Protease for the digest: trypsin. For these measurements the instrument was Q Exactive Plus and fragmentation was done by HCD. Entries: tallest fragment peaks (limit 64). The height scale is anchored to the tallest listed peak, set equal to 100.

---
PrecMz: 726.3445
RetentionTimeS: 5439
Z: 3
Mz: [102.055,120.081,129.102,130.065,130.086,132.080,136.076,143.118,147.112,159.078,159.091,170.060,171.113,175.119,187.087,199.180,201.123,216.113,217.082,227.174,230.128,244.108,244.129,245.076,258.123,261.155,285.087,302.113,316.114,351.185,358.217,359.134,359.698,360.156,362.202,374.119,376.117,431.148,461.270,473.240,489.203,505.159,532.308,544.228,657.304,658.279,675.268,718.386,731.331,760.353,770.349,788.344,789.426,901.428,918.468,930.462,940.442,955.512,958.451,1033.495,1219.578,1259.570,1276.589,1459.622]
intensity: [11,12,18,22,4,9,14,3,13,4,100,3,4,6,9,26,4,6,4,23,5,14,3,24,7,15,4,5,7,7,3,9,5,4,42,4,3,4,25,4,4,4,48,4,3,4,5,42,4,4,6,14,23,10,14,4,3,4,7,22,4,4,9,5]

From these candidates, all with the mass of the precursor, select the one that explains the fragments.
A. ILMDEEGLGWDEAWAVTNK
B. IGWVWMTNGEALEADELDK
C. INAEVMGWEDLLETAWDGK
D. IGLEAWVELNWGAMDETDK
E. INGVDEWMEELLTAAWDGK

Selected: A, ILMDEEGLGWDEAWAVTNK. Ion types: b and y; matched: 21 for A, 2 for B, 4 for C, 2 for D and 1 for E.

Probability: 99%
Fragment matches: 102.055 immonium E, 129.102 y1-H2O, 130.086 y1-NH3, 143.118 internal-GL-CO, 147.112 y1, 159.091 immonium W, 171.113 internal-GL, 199.180 a2, 201.123 internal-VT, 216.113 internal-GW-CO, 217.082 internal-DE-CO, 227.174 b2, 230.128 internal-AW-CO, 244.108 internal-GW, 244.129 y2-NH3, 245.076 internal-DE, 258.123 internal-AW, 261.155 y2, 302.113 internal-WD, 316.114 internal-EEG, 351.185 y6-NH3++, 358.217 b3, 359.134 internal-GWD, 359.698 y6++, 360.156 internal-LMD, 362.202 y3, 374.119 internal-DEE, 376.117 internal-MDE, 461.270 y4, 473.240 b4, 489.203 internal-LMDE, 505.159 internal-MDEE, 532.308 y5, 718.386 y6, 731.331 b6, 760.353 a7, 770.349 b7-H2O, 788.344 b7, 789.426 y7, 901.428 b8, 918.468 y8, 930.462 a9, 940.442 b9-H2O, 958.451 b9, 1033.495 y9, 1219.578 y10, 1259.570 b11, 1276.589 y11, 1459.622 b13